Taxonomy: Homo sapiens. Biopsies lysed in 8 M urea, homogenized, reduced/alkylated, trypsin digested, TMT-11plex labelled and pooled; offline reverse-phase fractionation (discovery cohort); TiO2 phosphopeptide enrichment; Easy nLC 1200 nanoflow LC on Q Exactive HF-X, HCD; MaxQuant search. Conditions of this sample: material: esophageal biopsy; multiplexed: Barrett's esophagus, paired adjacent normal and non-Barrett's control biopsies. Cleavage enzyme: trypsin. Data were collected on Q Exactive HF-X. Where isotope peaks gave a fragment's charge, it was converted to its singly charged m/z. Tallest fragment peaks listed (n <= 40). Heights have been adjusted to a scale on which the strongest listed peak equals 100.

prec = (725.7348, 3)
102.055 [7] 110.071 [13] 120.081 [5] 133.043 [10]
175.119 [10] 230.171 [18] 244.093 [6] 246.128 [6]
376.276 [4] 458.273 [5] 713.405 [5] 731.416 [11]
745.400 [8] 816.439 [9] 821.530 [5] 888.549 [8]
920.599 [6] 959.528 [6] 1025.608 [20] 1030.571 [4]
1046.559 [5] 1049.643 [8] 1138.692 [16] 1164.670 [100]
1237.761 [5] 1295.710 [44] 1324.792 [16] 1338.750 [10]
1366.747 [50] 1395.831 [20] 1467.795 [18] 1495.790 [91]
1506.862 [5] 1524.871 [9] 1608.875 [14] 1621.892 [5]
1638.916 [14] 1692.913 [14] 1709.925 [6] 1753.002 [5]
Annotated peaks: 230.171 (cleaved tag) | 731.416 (b5) | 175.119 (y1) | 816.439 (y7) | 745.400 (y6) | 959.528 (b7) | 458.273 (y4) | 1046.559 (b8) | 713.405 (b5-H2O) | 1030.571 (y9)
Peptide: (+229.16)-VVDTSIDSVTLAWTPVSR 0.90
Error: +1.8 ppm
Share of listed intensity explained: 13%
Bond coverage: 8 of 17
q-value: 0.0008
Order not fixed by the main ion series: V1-S5, I6-D7, T10-L11, W13-T14, P15-S17